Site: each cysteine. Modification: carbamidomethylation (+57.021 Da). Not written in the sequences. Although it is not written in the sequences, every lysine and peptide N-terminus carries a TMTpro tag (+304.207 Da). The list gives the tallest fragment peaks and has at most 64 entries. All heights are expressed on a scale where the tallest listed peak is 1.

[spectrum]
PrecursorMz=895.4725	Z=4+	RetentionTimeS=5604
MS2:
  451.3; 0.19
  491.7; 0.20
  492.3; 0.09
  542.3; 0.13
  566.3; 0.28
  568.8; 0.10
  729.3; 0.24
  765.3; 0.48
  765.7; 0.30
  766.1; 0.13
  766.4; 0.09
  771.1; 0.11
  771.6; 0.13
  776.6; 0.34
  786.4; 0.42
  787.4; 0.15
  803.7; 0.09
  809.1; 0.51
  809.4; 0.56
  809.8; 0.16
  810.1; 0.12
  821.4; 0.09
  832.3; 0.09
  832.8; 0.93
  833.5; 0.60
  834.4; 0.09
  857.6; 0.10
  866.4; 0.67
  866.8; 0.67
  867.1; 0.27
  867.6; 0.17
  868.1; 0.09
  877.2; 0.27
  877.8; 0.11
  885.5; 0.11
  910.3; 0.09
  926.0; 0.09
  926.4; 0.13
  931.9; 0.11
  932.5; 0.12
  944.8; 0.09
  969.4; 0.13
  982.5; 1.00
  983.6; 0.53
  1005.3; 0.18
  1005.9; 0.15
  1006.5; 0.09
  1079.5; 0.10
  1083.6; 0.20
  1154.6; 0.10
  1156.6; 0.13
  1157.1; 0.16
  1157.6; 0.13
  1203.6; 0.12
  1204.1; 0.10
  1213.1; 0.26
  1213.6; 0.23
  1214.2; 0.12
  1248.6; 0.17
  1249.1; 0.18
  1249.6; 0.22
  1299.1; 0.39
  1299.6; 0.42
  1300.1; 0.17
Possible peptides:
* CTCYKTEIICCTLIATPVGYDK, 0.99
Explained intensity: 41%
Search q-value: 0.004
Observed mass: 3577.861 Da
Order not shown by the fragments: C1-E7, I9-C10, C11-L13
Peaks accounted for:
y1 +K: 451.3
y2 +D: 566.3
y3 +Y: 729.3
y4 +G: 786.4
y5 +V: 885.5
y6 +P: 982.5
y6++: 491.7
y7 +T: 1083.6
y7++: 542.3
y8 +A: 1154.6
y12++: 821.4
b7++: 776.6
b8++ +I: 832.8
b10++ +IC: 969.4
b13++ +CTL: 1156.6
b14++ +I: 1213.1
b15++ +A: 1248.6
b16++ +T: 1299.6
b14-H2O++: 1204.1
y4 iso1: 787.4
y6 iso1: 983.6

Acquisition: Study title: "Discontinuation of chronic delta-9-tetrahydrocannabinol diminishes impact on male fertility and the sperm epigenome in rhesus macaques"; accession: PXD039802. The analysed material came from Macaca mulatta. Recorded for this sample: run type: fraction series; material: seminal fluid; mixed conditions: pre-THC, moderate THC, heavy THC and post-discontinuation samples plus pooled reference. Digested with trypsin. The spectra were recorded on Orbitrap Fusion. Fragment tolerance: 0.5 m/z.